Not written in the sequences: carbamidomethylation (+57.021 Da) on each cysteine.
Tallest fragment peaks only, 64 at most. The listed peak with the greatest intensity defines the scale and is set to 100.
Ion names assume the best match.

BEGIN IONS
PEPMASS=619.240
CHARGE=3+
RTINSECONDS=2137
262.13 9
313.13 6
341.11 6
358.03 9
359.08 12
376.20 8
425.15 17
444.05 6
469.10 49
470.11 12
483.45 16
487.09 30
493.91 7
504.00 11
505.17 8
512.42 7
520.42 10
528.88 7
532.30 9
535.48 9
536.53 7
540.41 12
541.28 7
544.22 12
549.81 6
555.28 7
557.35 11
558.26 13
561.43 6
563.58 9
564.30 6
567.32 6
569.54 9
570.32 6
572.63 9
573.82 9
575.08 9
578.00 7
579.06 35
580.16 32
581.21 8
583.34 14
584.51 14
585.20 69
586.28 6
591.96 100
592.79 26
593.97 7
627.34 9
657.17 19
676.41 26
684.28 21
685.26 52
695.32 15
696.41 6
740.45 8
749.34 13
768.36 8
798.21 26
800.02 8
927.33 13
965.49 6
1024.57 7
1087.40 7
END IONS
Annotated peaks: 262.13 = y2 +DK, 425.15 = y3 +Y, 585.20 = y4 +C, 684.28 = y5 +V, 927.33 = y7 +EN, 1087.40 = y8 +C, 544.22 = y8^2, 572.63 = y9^2 +G, 685.26 = y11^2 +QP, 749.34 = y12^2 +Q, 800.02 = y13^2 +T, 359.08 = b3 +CN[Ammonia-loss]T, 487.09 = b4 +Q, 676.41 = y11-18^2, 740.45 = y12-18^2, 341.11 = b3-18, 469.10 = b4-18, 376.20 = b7-18^2, 627.34 = b11-18^2, 798.21 = y6 or b13^2, 586.28 = y4 M+1
Plausible peptides:
  CN[Ammonia-loss]TQQPGCENVCYDK - likely
  CNTQ[Ammonia-loss]QPGCENVCYDK - long shot
The doubt is over which residue is modified.
Measured neutral mass: 1854.698 Da

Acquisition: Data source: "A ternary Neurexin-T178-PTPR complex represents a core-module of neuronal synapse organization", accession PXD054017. The study's record names Mus musculus and Rattus norvegicus. Experimental condition: material: brain membrane fraction; treatment: affinity purification with anti-TAFA1; method: Orbitrap Elite, CID top10. The peptides result from digestion with trypsin. Fragmentation = CID. Fragments were measured at unit resolution, so match them within 0.5 m/z.